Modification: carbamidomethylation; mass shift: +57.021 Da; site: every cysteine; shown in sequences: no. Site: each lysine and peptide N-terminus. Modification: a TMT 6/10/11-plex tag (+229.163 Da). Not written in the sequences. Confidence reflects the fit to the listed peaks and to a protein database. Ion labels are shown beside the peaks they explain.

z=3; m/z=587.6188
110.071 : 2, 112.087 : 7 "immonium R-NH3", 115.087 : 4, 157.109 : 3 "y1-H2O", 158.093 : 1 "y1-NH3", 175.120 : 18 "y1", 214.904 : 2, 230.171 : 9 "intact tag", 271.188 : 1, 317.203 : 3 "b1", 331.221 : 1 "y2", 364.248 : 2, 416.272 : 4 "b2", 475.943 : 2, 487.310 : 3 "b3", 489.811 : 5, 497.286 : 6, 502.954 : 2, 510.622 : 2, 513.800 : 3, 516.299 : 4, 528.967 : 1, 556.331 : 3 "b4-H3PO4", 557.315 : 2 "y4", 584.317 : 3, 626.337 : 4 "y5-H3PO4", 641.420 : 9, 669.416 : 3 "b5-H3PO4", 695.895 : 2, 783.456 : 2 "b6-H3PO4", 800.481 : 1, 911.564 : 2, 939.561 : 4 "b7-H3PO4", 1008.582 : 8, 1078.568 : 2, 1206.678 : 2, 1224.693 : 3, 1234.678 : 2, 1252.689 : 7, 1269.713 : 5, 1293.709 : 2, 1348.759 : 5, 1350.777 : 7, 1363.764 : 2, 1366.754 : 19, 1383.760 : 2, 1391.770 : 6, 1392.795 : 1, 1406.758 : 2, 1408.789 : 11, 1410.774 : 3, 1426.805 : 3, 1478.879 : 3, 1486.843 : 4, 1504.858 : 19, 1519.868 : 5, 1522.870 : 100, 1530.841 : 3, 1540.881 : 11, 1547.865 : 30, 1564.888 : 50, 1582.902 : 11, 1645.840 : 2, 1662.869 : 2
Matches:
1) SVAS[+79.9663]LNRS[+79.9663]PERR (confidence 90%)
Theoretical neutral mass: 1759.8335 Da; Precursor error: +0.6 ppm; Intensity explained: 15%; Bond coverage: 6 of 11; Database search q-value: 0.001; Source protein: Tyrosine-protein phosphatase non-receptor type 13 (PTPN13, Q12923); Taxon: Homo sapiens; Observed mass: 1759.835 Da; Residues the ladder does not order: S4-S8, P9-E10

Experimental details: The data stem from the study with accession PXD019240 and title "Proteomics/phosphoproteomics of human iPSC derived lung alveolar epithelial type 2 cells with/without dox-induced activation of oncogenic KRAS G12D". Sample organism: Homo sapiens. Experimental condition: strain: iPSC line with NKX2-1 GFP and SFTPC tdTomato reporters; material: iPSC-derived alveolar epithelial type 2 cells; genotype: doxycycline-inducible KRAS G12D in AAVS1; extract: phosphopeptide enrichment; tmt mix: doxycycline vs vehicle. Digestion protease: trypsin. Note that the instrument was Q Exactive HF-X. These are deconvoluted peaks, so an ion of higher charge, the precursor included, can appear at its 1+ m/z.